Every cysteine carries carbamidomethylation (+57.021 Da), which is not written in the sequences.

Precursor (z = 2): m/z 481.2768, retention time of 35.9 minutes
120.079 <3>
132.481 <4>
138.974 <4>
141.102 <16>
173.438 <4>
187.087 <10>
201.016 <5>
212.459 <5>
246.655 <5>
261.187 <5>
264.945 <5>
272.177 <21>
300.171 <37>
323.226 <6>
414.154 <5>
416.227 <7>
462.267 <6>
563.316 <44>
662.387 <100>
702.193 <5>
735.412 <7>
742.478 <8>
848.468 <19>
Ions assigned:
- 462.27: y4
- 563.32: y5
- 662.39: y6
- 848.47: y7
- 300.17: b2
- 416.23: y7-NH3 2+
- 272.18: a2
Assignment: LWVTSSLR
Certainty: 0.99
Alternatives: none
Bonds covered: 4 of 7

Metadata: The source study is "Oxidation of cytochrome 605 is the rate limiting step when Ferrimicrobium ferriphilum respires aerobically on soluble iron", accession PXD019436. The sample was taken from Ferrimicrobium acidiphilum DSM 19497. The digesting enzyme was trypsin. Instrument: Orbitrap Fusion; fragmentation: HCD.